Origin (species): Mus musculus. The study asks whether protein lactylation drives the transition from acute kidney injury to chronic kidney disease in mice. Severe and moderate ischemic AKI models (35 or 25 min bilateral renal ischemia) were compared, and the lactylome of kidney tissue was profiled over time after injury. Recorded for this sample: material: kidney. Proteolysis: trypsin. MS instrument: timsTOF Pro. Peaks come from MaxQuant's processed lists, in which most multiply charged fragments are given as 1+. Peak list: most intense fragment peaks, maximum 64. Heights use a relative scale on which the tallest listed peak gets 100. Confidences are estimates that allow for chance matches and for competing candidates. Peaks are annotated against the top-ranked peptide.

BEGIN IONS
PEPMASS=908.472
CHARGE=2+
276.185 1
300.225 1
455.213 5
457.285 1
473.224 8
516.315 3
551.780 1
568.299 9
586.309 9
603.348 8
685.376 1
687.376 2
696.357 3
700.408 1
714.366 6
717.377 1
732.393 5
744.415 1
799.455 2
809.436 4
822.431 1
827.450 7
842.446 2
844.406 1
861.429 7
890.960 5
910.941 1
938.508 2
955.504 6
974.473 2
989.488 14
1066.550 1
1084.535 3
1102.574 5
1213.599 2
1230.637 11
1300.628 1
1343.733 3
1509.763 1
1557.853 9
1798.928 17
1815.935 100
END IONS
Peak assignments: {"516.315": "y4", "603.348": "y5", "732.393": "y6", "861.429": "y7", "989.488": "y8", "1102.574": "y9", "1230.637": "y10", "1343.733": "y11", "1557.853": "y12", "473.224": "b3", "586.309": "b4", "714.366": "b5", "827.450": "b6", "955.504": "b7", "1213.599": "b9", "1300.628": "b10", "844.406": "y7-17", "455.213": "b3-18", "568.299": "b4-18", "696.357": "b5-18", "809.436": "b6-18", "1066.550": "b8-18", "799.455": "a6", "1815.935": "precursor"}
Best candidate: EEK(+86.04)LQLQEESQLQK
Probability: 90%
Mods: hydroxyisobutyrylation on K3
Formula: C77H130N20O30
Calculated mass: 1814.9262 Da
Share of listed intensity explained: 83%
Bonds covered: 9 of 13
Taxon: Mus musculus
Measured neutral mass: 1814.929 Da